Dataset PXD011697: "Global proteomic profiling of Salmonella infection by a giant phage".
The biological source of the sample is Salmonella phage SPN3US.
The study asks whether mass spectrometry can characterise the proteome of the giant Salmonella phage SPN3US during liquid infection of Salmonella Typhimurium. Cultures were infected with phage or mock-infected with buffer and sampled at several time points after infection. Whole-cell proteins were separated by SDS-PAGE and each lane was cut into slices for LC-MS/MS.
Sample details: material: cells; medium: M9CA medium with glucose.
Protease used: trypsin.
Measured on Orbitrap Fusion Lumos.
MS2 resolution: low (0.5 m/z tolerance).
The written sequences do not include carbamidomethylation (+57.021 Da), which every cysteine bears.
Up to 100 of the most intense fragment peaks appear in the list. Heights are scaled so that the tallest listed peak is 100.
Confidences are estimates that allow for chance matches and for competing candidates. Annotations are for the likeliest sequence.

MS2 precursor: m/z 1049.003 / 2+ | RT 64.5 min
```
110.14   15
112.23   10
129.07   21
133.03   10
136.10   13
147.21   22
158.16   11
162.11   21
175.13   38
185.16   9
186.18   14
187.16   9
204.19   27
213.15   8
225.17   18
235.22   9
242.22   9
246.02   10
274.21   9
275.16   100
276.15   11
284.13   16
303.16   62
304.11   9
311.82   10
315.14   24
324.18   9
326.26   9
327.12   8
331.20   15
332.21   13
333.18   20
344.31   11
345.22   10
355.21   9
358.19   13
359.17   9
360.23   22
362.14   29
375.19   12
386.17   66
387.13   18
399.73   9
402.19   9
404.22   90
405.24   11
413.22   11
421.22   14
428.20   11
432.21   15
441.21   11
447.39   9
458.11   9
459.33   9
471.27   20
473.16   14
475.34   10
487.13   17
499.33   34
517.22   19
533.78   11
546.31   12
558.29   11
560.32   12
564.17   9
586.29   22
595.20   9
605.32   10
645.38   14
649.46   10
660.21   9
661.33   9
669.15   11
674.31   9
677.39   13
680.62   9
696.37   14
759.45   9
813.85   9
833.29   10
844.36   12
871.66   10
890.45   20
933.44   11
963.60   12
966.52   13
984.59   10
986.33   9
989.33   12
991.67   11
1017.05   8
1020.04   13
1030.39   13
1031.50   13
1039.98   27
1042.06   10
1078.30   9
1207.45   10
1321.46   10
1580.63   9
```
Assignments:
- y1, 147.21
- y2, 204.19
- y3, 333.18
- y4, 432.21
- y6, 696.37
- y12, 1321.46
- y14, 1580.63
- b2, 303.16
- b3, 404.22
- b4, 517.22
- b5, 677.39
- y1-H2O, 129.07
- y3-H2O, 315.14
- b3-H2O, 386.17
- b4-H2O, 499.33
- a2, 275.16
- y7 or b14++, 833.29
- y8 or b7, 890.45
- y11 or b10, 1207.45
- p-H2O++, 1039.98
- immonium H, 110.14
- immonium Y, 136.10
- b3-H2O iso1, 387.13
- b3 iso1, 405.24
Possible peptides:
* (+26.02)-LYTLCVNSETGHTYVEGK (prob. 0.90)
Monoisotopic mass: 2095.9885 Da
Cleavages seen: 10 of 17
Source protein: Nucleotide pyrophosphohydrolase (SPN3US_0235, G5DEX8)
Organism: Salmonella phage
Observed mass: 2095.991 Da